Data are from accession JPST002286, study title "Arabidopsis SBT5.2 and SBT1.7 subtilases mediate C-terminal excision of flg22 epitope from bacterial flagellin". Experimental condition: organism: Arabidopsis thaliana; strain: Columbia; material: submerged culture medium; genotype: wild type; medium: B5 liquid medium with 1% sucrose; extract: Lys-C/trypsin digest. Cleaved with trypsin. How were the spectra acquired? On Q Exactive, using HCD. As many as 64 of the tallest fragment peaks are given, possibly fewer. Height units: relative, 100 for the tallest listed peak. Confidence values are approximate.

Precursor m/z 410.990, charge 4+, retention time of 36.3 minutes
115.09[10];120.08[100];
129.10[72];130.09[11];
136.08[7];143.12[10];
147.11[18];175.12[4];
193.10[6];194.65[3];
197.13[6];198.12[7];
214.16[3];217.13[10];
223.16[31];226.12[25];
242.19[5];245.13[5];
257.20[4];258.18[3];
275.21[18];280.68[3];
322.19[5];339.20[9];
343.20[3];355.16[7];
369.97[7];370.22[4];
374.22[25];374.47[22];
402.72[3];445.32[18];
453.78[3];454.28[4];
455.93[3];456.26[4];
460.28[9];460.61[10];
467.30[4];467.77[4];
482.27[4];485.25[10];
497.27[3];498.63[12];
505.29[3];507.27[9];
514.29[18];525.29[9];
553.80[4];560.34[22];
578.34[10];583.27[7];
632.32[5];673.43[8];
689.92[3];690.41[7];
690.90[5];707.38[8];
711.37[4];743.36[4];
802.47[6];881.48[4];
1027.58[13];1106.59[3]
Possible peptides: {"FPQLKPQEIDGIKK": 0.99}
PTMs: none | Chemical formula: C76H125N19O21 | Calculated mass: 1639.9297 Da | Share of listed intensity explained: 73% | Cleavages seen: 11 of 13 | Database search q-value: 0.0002 | Observed mass: 1639.931 Da
Assigned peaks: 147.11 y1, 275.21 y2, 194.65 y3(2+), 445.32 y4, 223.16 y4(2+), 560.34 y5, 280.68 y5(2+), 673.43 y6, 802.47 y7, 1027.58 y9, 514.29 y9(2+), 343.20 y9(3+), 578.34 y10(2+), 498.63 y13(3+), 374.22 y13(4+), 245.13 b2, 129.10 y1-18, 130.09 y1-17, 257.20 y2-18, 258.18 y2-17, 505.29 y9-18(2+), 689.92 y12-18(2+), 217.13 a2, 198.12 int(PQ-28), 226.12 int(PQ), 242.19 int(LK), 339.20 int(PQL), 355.16 int(PQE), 467.30 int(PQLK), 583.27 int(PQEID), 120.08 immonium F, 374.47 y13(4+)+i